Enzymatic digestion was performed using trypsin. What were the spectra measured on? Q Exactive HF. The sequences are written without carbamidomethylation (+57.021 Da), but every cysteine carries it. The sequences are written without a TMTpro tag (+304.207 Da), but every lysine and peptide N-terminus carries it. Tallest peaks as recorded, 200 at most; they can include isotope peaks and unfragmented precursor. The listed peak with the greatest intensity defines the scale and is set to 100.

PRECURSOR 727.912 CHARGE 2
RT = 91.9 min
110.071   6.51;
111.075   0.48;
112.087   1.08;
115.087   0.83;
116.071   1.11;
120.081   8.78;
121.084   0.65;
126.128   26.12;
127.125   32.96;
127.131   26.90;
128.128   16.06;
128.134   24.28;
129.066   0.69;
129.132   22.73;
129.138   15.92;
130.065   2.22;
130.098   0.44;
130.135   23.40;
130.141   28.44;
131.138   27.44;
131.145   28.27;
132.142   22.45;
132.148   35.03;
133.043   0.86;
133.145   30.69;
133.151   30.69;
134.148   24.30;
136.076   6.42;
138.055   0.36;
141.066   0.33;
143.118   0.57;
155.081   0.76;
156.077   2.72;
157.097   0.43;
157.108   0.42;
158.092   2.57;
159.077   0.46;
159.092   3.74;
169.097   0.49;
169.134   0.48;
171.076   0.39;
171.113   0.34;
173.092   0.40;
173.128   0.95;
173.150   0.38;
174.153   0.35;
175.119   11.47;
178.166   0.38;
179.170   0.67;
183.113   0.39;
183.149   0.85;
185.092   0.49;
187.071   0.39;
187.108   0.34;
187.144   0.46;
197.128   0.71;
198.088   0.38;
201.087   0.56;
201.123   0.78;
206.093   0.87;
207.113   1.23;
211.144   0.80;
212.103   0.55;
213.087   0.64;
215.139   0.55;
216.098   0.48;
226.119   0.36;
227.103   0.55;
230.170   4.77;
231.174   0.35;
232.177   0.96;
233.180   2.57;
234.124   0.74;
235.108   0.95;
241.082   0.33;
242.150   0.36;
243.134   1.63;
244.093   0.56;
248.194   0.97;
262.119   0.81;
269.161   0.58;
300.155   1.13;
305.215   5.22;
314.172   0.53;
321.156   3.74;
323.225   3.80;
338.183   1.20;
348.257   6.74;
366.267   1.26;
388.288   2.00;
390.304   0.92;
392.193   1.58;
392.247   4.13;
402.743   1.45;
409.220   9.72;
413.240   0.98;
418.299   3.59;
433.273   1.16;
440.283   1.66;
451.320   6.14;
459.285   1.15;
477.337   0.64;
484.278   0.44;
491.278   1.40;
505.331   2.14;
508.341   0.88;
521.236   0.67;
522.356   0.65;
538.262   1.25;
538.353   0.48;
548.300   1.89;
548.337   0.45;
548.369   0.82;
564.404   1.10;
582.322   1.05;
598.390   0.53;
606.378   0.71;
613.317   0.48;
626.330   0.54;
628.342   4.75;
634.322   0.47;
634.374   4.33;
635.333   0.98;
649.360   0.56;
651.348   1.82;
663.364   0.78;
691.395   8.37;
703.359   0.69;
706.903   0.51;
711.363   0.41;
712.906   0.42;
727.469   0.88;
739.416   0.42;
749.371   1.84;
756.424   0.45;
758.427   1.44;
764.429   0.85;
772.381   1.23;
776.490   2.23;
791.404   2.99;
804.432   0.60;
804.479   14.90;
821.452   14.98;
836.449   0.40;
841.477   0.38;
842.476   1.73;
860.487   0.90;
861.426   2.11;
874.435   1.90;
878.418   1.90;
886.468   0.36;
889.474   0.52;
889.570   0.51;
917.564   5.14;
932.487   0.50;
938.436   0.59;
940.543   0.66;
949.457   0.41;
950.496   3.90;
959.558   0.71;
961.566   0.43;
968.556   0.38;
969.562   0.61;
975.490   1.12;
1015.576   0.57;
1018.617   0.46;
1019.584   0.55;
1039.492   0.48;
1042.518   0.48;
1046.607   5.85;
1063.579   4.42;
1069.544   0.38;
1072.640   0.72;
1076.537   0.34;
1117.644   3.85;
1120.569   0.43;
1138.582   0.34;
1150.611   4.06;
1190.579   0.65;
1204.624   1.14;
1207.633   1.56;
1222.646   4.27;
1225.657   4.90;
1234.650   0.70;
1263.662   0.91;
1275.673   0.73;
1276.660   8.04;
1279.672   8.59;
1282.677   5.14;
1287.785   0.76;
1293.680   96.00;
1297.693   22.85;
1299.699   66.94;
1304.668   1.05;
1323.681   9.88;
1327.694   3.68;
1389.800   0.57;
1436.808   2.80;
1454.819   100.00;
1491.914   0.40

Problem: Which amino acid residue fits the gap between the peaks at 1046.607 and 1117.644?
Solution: The interval measures 71.037 and matches alanine (A), residue mass 71.037.

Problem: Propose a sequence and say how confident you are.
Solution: SLEGLIEAYR [99%]

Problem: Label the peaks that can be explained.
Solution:
m/z 112.087: imm R-NH3
m/z 126.128: reporter ion
m/z 127.125: reporter ion
m/z 127.131: reporter ion
m/z 128.128: reporter ion
m/z 128.134: reporter ion
m/z 129.132: reporter ion
m/z 129.138: reporter ion
m/z 130.135: reporter ion
m/z 130.141: reporter ion
m/z 131.138: reporter ion
m/z 131.145: reporter ion
m/z 132.142: reporter ion
m/z 132.148: reporter ion
m/z 133.145: reporter ion
m/z 133.151: reporter ion
m/z 134.148: reporter ion
m/z 136.076: imm Y
m/z 157.108: y1-H2O
m/z 158.092: y1-NH3
m/z 175.119: y1
m/z 300.155: internal LEG
m/z 305.215: cleaved tag
m/z 314.172: internal IEA
m/z 321.156: y2-NH3
m/z 338.183: y2
m/z 392.193: y3-NH3
m/z 392.247: b1
m/z 409.220: y3
m/z 413.240: internal LEGL
m/z 477.337: a2
m/z 505.331: b2
m/z 521.236: y4-NH3
m/z 538.262: y4
m/z 606.378: a3
m/z 634.322: y5-NH3
m/z 634.374: b3
m/z 651.348: y5
m/z 691.395: b4
m/z 764.429: y6
m/z 804.432: y7-NH3
m/z 804.479: b5
m/z 821.452: y7
m/z 889.570: a6
m/z 917.564: b6
m/z 932.487: y8-H2O
m/z 950.496: y8
m/z 1018.617: a7
m/z 1046.607: b7
m/z 1063.579: y9
m/z 1117.644: b8
m/z 1454.819: precursor

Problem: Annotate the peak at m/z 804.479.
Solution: The ion b5 accounts for m/z 804.479: the first 5 residues (SLEGL), charge 1+.

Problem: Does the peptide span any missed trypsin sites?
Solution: No, none.

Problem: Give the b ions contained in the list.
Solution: b1, b2, b3, b4, b5, b6, b7 and b8.